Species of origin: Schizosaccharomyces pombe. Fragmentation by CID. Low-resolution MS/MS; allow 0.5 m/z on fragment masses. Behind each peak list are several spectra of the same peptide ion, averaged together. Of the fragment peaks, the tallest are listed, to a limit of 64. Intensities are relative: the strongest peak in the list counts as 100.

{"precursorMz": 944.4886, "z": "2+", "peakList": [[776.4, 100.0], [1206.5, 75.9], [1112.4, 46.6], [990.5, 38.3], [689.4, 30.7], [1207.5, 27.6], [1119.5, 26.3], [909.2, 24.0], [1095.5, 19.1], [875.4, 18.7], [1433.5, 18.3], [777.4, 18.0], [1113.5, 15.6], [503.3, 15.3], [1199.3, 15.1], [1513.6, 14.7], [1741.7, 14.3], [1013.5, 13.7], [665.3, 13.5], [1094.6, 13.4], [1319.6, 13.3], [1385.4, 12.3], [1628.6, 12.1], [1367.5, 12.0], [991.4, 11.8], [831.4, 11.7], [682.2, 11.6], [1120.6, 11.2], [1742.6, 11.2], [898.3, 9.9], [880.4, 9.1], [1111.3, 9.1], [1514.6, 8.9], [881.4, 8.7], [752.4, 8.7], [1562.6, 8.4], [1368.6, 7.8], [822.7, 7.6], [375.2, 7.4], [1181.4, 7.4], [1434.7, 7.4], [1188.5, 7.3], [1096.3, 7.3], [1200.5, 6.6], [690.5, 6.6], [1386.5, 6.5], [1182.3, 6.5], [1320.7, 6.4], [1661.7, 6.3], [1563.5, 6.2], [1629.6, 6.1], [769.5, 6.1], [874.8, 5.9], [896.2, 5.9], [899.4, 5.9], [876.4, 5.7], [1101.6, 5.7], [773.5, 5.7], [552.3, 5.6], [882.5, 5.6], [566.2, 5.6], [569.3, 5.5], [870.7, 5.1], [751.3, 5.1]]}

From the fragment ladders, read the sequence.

Charge 2+ and m/z 944.4886 put the neutral mass of the precursor at 1886.963 Da.

We read the y series from the C-terminus, starting from water plus a proton (19.018):
y 375.2: +356.2 = residues left unassigned
y 503.3: +128.1 = K/Q
y 689.4: +186.1 = W
y 776.4: +87.0 = S
y 875.4: +99.0 = V
y 990.5: +115.1 = D
y 1119.5: +129.0 = E
y 1206.5: +87.0 = S
y 1319.6: +113.1 = L/I
y 1433.5: +113.9 = N
y 1562.6: +129.1 = E
y 1661.7: +99.1 = V
Remaining mass between the last y ion and MH+: 226.3 = maybe E + P, or L/I + L/I; order not shown

Take a proton (1.007) as the start and read the b series from the N-terminus:
b 569.3: +568.3 = residues left unassigned
b 682.2: +112.9 = L/I
b 769.5: +87.3 = S
b 898.3: +128.8 = E
b 1013.5: +115.2 = D
b 1112.4: +98.9 = V
b 1385.4: +273.0 = maybe S + W; order not shown
b 1513.6: +128.2 = K/Q
b 1628.6: +115.0 = D
b 1741.7: +113.1 = L/I
From the end of the b ladder to the whole peptide (MH+, less water): 128.3 = K/Q

These steps get as far as [226.3 Da]VENLSEDVSW(K/Q)DL(K/Q), leaving the gaps open. Read L as L or I.

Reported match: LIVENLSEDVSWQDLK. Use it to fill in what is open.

LI weighs 226.168, for the gap of 226.3.
Its calculated mass is 1886.963 Da, and the precursor gives 1886.963.

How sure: secure, 99%
Assignments: 375.2 (y3), 503.3 (y4), 689.4 (y5), 776.4 (y6), 875.4 (y7), 990.5 (y8), 1119.5 (y9), 1206.5 (y10), 1319.6 (y11), 1433.5 (y12), 1562.6 (y13), 1661.7 (y14), 831.4 (y14++), 569.3 (b5), 682.2 (b6), 769.5 (b7), 898.3 (b8), 1013.5 (b9), 1112.4 (b10), 1385.4 (b12), 1513.6 (b13), 1628.6 (b14), 1741.7 (b15), 1101.6 (y9-H2O), 1188.5 (y10-H2O), 552.3 (b5-NH3), 665.3 (b6-NH3), 751.3 (b7-H2O), 752.4 (b7-NH3), 880.4 (b8-H2O), 1094.6 (b10-H2O), 1095.5 (b10-NH3), 1181.4 (b11-H2O), 1367.5 (b12-H2O), 690.5 (y5 M+1), 777.4 (y6 M+1), 876.4 (y7 M+1), 899.4 (b8 M+1), 991.4 (y8 M+1), 1096.3 (b10-NH3 M+1), 1113.5 (b10 M+1), 1120.6 (y9 M+1), 1182.3 (b11-H2O M+1), 1207.5 (y10 M+1), 1320.7 (y11 M+1), 1386.5 (b12 M+1), 1434.7 (y12 M+1), 1514.6 (b13 M+1), 1563.5 (y13 M+1), 1629.6 (b14 M+1), 1742.6 (b15 M+1)